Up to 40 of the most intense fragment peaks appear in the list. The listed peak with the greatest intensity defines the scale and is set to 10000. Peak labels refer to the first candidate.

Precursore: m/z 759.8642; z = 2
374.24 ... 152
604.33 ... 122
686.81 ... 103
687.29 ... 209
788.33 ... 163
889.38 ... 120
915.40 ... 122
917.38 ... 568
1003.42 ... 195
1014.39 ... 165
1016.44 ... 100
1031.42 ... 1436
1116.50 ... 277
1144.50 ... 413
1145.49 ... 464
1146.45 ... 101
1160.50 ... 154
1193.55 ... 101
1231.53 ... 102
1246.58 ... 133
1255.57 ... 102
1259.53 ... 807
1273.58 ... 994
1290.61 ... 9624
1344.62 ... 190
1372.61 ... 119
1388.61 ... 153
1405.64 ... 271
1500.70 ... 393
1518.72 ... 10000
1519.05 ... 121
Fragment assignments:
374.24  y3
604.33  y5
1193.55  y10
1290.61  y11
1405.64  y12
915.40  b8
1016.44  b9
1145.49  b10
1259.53  b11
1372.61  b12
686.81  b12++
1273.58  y11-NH3
1388.61  y12-NH3
1231.53  a11
1344.62  a12
1518.72  p
687.29  int. PGSRC(+57.02)E
Putative IDs:
1) LDPGSRC(+57.02)ETENIK (99%)
Mods: carbamidomethylation on C7
Calculated mass: 1517.7144 Da
Backbone bonds with an ion: 8 of 12
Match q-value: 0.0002
Order not fixed by the main ion series: G4-E8

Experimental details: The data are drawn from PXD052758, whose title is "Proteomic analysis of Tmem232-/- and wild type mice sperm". Biological source: Mus musculus. Sample details: material: sperm from caudal epididymis; time: 8 weeks old; multiplexed genotypes: Tmem232 knockout and wild type. Peptides were produced with trypsin as the protease. MS/MS acquired on timsTOF Pro. The software merged each recognised isotope cluster into one peak at charge 1.